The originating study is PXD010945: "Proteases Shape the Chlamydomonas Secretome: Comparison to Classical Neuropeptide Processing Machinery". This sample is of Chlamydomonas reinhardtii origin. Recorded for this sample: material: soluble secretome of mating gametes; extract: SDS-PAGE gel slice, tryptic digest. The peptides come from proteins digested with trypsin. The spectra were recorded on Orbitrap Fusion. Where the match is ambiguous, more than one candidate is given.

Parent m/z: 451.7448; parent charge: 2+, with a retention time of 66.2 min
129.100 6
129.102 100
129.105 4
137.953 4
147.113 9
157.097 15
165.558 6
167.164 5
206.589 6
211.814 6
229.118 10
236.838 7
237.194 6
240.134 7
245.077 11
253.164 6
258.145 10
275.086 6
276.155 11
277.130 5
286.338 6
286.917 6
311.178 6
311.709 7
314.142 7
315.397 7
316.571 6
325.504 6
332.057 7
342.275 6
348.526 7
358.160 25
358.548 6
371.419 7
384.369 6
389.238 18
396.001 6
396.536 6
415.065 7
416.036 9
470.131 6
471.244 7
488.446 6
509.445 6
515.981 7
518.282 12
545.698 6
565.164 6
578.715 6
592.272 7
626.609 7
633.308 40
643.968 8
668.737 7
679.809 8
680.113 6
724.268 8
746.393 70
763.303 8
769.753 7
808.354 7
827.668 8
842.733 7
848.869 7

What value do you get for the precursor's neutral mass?
901.475 Da, calculated as (m/z − 1.00728) × 2.

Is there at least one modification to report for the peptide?
No reportable modification.

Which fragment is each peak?
* 147.11 = y1 +K
* 276.16 = y2 +E
* 389.24 = y3 +I
* 518.28 = y4 +E
* 633.31 = y5 +D
* 746.39 = y6 +L
* 157.10 = b2 +GV
* 258.15 = y2-H2O
* 129.10 = a2
* 229.12 = int(LD)
* 245.08 = int(DE)
* 358.16 = int(LDE)
* 471.24 = int(LDEI)

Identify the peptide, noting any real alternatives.
GVLDEIEK
Posterior probability: 99%
Lower-ranked matches: none in contention